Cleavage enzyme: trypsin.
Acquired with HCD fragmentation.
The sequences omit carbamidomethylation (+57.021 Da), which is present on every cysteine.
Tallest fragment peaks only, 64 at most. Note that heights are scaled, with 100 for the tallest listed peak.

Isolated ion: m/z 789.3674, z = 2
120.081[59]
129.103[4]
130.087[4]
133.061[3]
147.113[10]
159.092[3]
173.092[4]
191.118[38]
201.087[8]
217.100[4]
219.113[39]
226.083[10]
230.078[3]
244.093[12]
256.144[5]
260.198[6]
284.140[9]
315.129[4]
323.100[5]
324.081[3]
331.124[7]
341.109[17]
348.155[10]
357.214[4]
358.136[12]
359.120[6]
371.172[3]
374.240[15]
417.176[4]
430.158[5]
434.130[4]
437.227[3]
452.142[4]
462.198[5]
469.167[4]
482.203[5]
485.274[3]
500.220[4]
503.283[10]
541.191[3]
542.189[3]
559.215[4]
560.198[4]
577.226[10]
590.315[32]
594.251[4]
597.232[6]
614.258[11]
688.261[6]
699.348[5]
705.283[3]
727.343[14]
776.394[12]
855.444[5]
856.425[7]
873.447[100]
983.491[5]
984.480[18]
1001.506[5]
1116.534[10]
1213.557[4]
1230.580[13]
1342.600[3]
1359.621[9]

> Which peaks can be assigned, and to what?
Imm-F 120.081, y1-18 129.103, y1-17 130.087, y1 147.113, Imm-W 159.092, internal AE-28 173.092, a2 191.118, internal AE 201.087, b2 219.113, internal EN-18 226.083, internal ND 230.078, internal EN 244.093, internal PW-28 256.144, y2 260.198, internal PW 284.140, internal AEN 315.129, internal SEN 331.124, internal END-18 341.109, b3 348.155, y3-17 357.214, internal NDQ 358.136, internal END 359.120, internal PWS 371.172, y3 374.240, internal AEND 430.158, y7^2+ 437.227, b4 462.198, y4-18 485.274, y4 503.283, b5-18 559.215, b5-17 560.198, b5 577.226, y5 590.315, internal PWSEN 614.258, b6-17 688.261, b6 705.283, internal PWSENI 727.343, y6 776.394, y7-18 855.444, y7-17 856.425, y7 873.447, y8-18 983.491, y8-17 984.480, y8 1001.506, y9 1116.534, y10-17 1213.557, y10 1230.580, y11-17 1342.600, y11 1359.621

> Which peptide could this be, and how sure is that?
FAENDQPWSENIK - 99%